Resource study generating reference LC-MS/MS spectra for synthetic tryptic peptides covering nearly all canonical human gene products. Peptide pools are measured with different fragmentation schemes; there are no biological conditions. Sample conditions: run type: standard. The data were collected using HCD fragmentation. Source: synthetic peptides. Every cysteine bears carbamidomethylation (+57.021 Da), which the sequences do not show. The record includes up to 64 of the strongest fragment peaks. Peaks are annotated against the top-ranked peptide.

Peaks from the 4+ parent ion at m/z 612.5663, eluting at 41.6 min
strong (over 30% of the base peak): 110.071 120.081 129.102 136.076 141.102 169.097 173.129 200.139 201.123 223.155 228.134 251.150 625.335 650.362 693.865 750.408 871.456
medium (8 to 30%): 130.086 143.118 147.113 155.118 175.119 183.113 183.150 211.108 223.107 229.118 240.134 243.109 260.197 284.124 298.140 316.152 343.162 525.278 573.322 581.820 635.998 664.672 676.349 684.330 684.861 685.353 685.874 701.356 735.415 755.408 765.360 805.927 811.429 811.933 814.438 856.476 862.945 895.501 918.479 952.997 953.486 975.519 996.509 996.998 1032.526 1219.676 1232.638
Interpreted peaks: 200.139 a_2+, 693.865 y_12++, 625.335 y_11++, 201.123 int. LS, 251.150 int. LH, 750.408 y_13++, 173.129 int. LS-CO, 110.071 Imm-H, 871.456 y_15++, 223.155 int. LH-CO, 136.076 Imm-Y, 228.134 b_2+, 120.081 Imm-F, 175.119 y_1+, 814.438 y_14++, 183.113 int. LS-H2O, 685.353 y_12-NH3++, 229.118 int. LD, 996.509 y_17++, 211.108 b_2-NH3+, 525.278 y_9++, 343.162 b_3+, 952.997 y_16++, 581.820 y_10++, 243.109 int. NQ, 862.945 y_15-NH3++, 805.927 y_14-NH3++, 298.140 int. DLS-H2O, 664.672 y_17+++, 684.861 y_12-H2O++, 1032.526 y_9-NH3+, 1232.638 y_11-NH3+, 316.152 int. DLS
Peptide: NLDLSYNQLHSLGSEQFRGLR, probability 99%
Modified residues: none | Chemical formula: C106H167N33O34 | Calculated monoisotopic mass: 2446.2353 Da | Error: +0.3 ppm | Measured neutral mass: 2446.236 Da | Order not shown by the fragments: N1-L2, G13-L20